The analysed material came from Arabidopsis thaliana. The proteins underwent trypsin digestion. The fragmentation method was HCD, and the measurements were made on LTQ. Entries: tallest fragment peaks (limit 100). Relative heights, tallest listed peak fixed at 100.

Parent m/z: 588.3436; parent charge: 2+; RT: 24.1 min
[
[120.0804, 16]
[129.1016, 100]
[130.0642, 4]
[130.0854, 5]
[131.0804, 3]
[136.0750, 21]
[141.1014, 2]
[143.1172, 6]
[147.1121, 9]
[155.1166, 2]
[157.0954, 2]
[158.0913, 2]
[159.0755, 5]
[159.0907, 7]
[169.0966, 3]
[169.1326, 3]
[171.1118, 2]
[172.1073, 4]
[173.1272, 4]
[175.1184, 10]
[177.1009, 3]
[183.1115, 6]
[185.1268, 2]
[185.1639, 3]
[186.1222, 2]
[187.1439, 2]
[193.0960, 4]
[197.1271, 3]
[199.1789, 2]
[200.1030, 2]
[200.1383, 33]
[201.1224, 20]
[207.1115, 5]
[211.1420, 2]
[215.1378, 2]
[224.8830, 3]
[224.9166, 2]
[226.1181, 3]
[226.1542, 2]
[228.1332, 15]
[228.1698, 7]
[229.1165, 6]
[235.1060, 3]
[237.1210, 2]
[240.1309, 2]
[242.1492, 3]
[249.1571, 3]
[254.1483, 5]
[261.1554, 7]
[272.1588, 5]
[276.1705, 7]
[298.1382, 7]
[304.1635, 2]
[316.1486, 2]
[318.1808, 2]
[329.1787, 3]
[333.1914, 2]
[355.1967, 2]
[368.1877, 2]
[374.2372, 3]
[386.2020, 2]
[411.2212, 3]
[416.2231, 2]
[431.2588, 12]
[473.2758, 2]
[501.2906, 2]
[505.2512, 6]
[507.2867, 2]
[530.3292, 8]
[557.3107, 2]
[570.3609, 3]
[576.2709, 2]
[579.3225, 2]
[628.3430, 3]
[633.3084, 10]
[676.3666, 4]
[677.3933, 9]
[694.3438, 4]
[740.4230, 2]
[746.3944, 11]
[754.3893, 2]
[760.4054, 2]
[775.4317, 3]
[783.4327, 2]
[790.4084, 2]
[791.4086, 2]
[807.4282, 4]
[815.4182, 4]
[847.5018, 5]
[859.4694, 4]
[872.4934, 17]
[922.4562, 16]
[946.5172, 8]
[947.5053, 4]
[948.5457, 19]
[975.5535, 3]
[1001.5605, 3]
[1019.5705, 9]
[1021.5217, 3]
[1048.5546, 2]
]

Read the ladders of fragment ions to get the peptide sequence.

The neutral mass calculated from the precursor m/z 588.3436 and charge 2+ is 1174.673 Da.

y series read C-terminus first; origin at water plus a proton (19.018):
y1 147.1121: +128.0943 = K
y2 261.1554: +114.0433 = N
y3 374.2372: +113.0818 = L/I
y4 431.2588: +57.0216 = G
y5 530.3292: +99.0704 = V
y6 677.3933: +147.0641 = F
y8 847.5018: +170.1085 = a gap that fits A + V, or G + L/I (order open)
y9 948.5457: +101.0439 = T
y10 1019.5705: +71.0248 = A
Remainder from the last y ion to MH+: 156.11 = V with the terminal +57.02

For the b series, read from the N-terminus and start from a proton (1.007):
b1 157.0954: +156.0881 = V with the terminal +57.02
b2 228.1332: +71.0378 = A
b3 329.1787: +101.0455 = T
b4 386.2020: +57.0233 = G

Joining the ladders at b 386.2020 and y 677.3933: 113.09 = L/I

Sequence matched: (cam)-VATGLFVGLNK (theoretical mass 1174.671 Da). The masses do not tell L from I, so that choice is not read from the ladders.

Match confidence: 0.85
Fragment matches: imm. F 120.0804 | a1+ 129.1016 | y1-NH3+ 130.0854 | int TG-CO 131.0804 | int GL-CO 143.1172 | y1+ 147.1121 | b1+ 157.0954 | int TG 159.0755 | int GL 171.1118 | a2+ 200.1383 | b2+ 228.1332 | int TGL-H2O 254.1483 | y2+ 261.1554 | int TGL 272.1588 | int FVG 304.1635 | int GLF 318.1808 | b3+ 329.1787 | b4-H2O+ 368.1877 | y3+ 374.2372 | b4+ 386.2020 | y4+ 431.2588 | y10-H2O++ 501.2906 | y5+ 530.3292 | b6-H2O+ 628.3430 | y6+ 677.3933 | y8+ 847.5018 | y9+ 948.5457 | y10-H2O+ 1001.5605 | y10+ 1019.5705